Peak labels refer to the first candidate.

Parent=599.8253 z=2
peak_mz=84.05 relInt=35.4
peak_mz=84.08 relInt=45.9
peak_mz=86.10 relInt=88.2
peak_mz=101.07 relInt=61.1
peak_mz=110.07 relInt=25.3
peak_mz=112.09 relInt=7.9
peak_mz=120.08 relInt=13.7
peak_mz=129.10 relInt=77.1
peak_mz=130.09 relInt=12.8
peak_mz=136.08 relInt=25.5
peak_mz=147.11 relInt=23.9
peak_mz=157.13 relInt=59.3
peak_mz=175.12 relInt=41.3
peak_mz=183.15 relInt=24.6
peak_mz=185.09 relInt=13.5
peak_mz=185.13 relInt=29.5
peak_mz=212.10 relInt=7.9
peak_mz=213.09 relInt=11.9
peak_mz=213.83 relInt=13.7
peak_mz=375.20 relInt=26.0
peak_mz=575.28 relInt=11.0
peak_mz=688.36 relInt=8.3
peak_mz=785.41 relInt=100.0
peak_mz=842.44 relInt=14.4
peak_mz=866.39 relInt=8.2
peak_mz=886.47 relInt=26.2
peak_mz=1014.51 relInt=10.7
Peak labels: imm(E-H2O) (84.05), imm(L/I) (86.10), imm(Q) (101.07), imm(R-NH3) (112.09), a2 (157.13), y1 (175.12), b2 (185.13), y3 (375.20), y5 (575.28), y6 (688.36), y7 (785.41), y8 (886.47)
Ranking:
1) ALQTPLAEAER, secure
Mods: none
Calculated mass: 1197.6354 Da
Precursor mass error: +0.6 ppm
Backbone bonds with an ion: 7 of 10

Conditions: This one is from Hyphomicrobium sp. MC8b. Sample details: strain: MC8b; material: cells; medium: mineral minimal medium; time: exponential phase; genome: PRJEB40967. Peptides were produced with trypsin as the protease. The peptides were measured on Q Exactive HF.